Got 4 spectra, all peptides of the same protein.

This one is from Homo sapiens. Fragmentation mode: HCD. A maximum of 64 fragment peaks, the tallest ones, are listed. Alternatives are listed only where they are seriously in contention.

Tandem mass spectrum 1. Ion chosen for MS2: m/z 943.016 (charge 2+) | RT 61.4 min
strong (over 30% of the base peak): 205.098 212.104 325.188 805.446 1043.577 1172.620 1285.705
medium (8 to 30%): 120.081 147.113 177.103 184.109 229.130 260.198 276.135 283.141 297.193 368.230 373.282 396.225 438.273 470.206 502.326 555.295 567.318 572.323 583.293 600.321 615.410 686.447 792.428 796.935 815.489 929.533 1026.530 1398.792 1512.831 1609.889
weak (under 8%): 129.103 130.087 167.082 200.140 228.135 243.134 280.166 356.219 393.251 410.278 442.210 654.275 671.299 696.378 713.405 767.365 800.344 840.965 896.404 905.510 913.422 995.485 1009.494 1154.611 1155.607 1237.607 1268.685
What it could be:
- GFAPNILENNEALELLK, probability 90%
What each peak is: 147.113 [y1], 260.198 [y2], 373.282 [y3], 502.326 [y4], 615.410 [y5], 686.447 [y6], 815.489 [y7], 929.533 [y8], 1043.577 [y9], 1172.620 [y10], 1285.705 [y11], 1398.792 [y12], 1512.831 [y13], 1609.889 [y14], 805.446 [y14^2], 840.965 [y15^2], 205.098 [b2], 276.135 [b3], 600.321 [b6], 713.405 [b7], 129.103 [y1-H2O], 130.087 [y1-NH3], 1154.611 [y10-H2O], 1268.685 [y11-NH3], 796.935 [y14-NH3^2], 470.206 [b5-NH3], 583.293 [b6-NH3], 696.378 [b7-NH3], 177.103 [a2], 572.323 [a6], 184.109 [int. PN-CO], 200.140 [int. NI-CO], 212.104 [int. PN], 228.135 [int. NI], 243.134 [int. LE], 283.141 [int. APN], 325.188 [int. PNI], 356.219 [int. ILE], 396.225 [int. APNI], 438.273 [int. PNIL], 567.318 [int. PNILE], 120.081 [imm F], 1155.607 [y10-H2O isotope]

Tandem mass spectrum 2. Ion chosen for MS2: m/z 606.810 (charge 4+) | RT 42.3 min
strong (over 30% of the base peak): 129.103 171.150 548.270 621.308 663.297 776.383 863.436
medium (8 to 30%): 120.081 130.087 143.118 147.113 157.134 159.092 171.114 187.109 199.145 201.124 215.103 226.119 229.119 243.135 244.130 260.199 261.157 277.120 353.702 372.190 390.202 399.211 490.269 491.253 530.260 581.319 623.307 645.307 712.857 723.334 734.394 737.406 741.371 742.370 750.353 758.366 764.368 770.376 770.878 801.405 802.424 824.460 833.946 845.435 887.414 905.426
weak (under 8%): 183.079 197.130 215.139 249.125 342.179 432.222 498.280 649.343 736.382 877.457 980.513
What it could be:
- SVVDQEKVDKFMIELDGTENK, probability 99%
What each peak is: 147.113 [y1], 261.157 [y2], 390.202 [y3], 491.253 [y4], 548.270 [y5], 663.297 [y6], 776.383 [y7], 905.426 [y8], 712.857 [y12^2], 770.376 [y13^2], 187.109 [b2], 129.103 [y1-H2O], 130.087 [y1-NH3], 244.130 [y2-NH3], 372.190 [y3-H2O], 530.260 [y5-H2O], 758.366 [y7-H2O], 887.414 [y8-H2O], 171.150 [int. VV-CO], 199.145 [int. VV], 201.124 [int. LD-CO], 215.103 [int. VD], 215.139 [int. IE-CO], 229.119 [int. LD], 243.135 [int. IE], 490.269 [int. VDKF], 120.081 [imm F], 770.878 [y13^2 isotope]

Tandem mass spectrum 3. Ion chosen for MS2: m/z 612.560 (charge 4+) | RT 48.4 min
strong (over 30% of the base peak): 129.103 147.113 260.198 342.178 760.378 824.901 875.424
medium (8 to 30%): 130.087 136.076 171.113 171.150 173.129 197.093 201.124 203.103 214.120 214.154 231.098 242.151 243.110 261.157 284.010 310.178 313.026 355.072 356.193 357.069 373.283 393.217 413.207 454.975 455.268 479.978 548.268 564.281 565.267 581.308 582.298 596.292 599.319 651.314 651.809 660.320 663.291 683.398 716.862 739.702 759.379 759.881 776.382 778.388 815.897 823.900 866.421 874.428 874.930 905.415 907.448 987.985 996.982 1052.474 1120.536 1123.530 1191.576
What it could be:
- VNQIGSVTESIQAC(cam)KLAQSNGWG, probability 99%
What each peak is: 1120.536 [y10], 1191.576 [y11], 596.292 [y11^2], 660.320 [y12^2], 716.862 [y13^2], 760.378 [y14^2], 824.901 [y15^2], 875.424 [y16^2], 996.982 [y19^2], 214.120 [b2], 342.178 [b3], 455.268 [b4], 599.319 [b6], 651.314 [y12-H2O^2], 651.809 [y12-NH3^2], 815.897 [y15-H2O^2], 866.421 [y16-H2O^2], 987.985 [y19-H2O^2], 197.093 [b2-NH3], 581.308 [b6-H2O], 582.298 [b6-NH3], 171.113 [int. IG], 173.129 [int. VT-CO], 201.124 [int. VT], 203.103 [int. TE-CO], 231.098 [int. TE], 242.151 [int. QI], 243.110 [int. NQ]

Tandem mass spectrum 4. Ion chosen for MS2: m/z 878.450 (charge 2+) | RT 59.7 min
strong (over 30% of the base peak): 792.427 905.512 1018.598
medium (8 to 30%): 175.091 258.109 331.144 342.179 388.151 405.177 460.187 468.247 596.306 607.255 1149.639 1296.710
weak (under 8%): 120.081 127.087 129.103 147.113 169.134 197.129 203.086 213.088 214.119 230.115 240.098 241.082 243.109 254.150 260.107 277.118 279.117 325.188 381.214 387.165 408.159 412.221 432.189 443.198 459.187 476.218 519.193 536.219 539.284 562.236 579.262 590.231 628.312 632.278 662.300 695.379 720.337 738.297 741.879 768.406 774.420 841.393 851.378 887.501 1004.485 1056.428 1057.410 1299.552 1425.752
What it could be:
- AMQEFMILPVGASSFK, probability 99%
What each peak is: 147.113 [y1], 381.214 [y3], 468.247 [y4], 539.284 [y5], 596.306 [y6], 695.379 [y7], 792.427 [y8], 905.512 [y9], 1018.598 [y10], 1149.639 [y11], 1296.710 [y12], 1425.752 [y13], 203.086 [b2], 331.144 [b3], 460.187 [b4], 607.255 [b5], 738.297 [b6], 851.378 [b7], 129.103 [y1-H2O], 774.420 [y8-H2O], 887.501 [y9-H2O], 768.406 [y14-H2O^2], 590.231 [b5-NH3], 175.091 [a2], 432.189 [a4], 579.262 [a5], 169.134 [int. PV-CO], 197.129 [int. PV], 230.115 [int. QE-CO], 240.098 [int. QE-H2O], 254.150 [int. PVG], 258.109 [int. QE], 260.107 [int. MQ], 277.118 [int. EF], 279.117 [int. FM], 325.188 [int. PVGA], 387.165 [int. QEF-H2O], 405.177 [int. QEF], 408.159 [int. EFM], 412.221 [int. PVGAS], 536.219 [int. MQEF], 120.081 [imm F]

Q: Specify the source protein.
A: Beta-enolase (ENO3, P13929).

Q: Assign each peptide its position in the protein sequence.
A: SVVDQEKVDKFMIELDGTENK (83-103), AMQEFMILPVGASSFK (164-179), GFAPNILENNEALELLK (212-228), VNQIGSVTESIQACKLAQSNGWG (344-366).

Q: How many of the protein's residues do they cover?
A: 77/434 residues (18%).